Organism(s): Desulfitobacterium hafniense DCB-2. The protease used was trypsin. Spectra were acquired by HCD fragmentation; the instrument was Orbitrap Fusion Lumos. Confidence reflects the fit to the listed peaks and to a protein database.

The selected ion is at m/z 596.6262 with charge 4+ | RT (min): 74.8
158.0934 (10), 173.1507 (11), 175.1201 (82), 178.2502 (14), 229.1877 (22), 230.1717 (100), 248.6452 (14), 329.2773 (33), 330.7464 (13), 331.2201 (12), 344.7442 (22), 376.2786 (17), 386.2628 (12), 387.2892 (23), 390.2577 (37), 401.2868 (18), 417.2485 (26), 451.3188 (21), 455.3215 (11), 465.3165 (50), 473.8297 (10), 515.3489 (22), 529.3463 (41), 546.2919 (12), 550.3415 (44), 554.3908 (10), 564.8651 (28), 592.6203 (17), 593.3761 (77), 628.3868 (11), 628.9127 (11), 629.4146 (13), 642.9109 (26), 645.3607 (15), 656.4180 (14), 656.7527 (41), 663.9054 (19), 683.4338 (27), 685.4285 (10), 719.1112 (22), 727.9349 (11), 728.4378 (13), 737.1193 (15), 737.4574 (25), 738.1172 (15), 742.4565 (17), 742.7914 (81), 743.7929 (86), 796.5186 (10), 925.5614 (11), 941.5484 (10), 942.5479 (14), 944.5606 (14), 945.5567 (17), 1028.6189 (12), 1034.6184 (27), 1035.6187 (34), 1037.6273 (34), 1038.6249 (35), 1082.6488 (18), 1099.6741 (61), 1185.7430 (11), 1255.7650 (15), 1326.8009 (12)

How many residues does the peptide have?
15 residues.

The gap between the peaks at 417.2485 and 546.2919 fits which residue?
The gap equals 129.0434 and corresponds to glutamate (E), which has a residue mass of 129.0426.

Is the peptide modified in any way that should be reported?
Yes. The peptide carries the following: a TMT 6/10/11-plex tag on the N-terminus, a TMT 6/10/11-plex tag on K2 and a TMT 6/10/11-plex tag on K10.

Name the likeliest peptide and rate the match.
(tmt)-TK(tmt)LQQAGVPK(tmt)VEIER [high]

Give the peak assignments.
230.1717 → cleaved tag
175.1201 → y_1
593.3761 → b_7^2
1099.6741 → y_7
465.3165 → b_4^2
550.3415 → y_7^2
529.3463 → b_5^2
564.8651 → b_6^2
683.4338 → int. PK(tmt)VE
642.9109 → b_8^2
417.2485 → y_3
344.7442 → b_2^2
663.9054 → y_10^2
401.2868 → b_3^2
1082.6488 → y_7-NH3
645.3607 → y_5
1255.7650 → y_9
656.4180 → b_12^3
728.4378 → y_11^2 iso1
1326.8009 → y_10
546.2919 → y_4
331.2201 → b_1
925.5614 → int. PK(tmt)VEIE
1185.7430 → b_7
727.9349 → y_11^2
628.3868 → y_9^2
455.3215 → int. PK(tmt)
554.3908 → int. VPK(tmt)
158.0934 → y_1-NH3
796.5186 → int. PK(tmt)VEI

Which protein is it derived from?
Small ribosomal subunit protein uS3 (rpsC, B8G1X2), residues 44 to 58.

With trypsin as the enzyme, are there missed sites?
The missed-cleavage count is 2, with no cut after K2 and K10.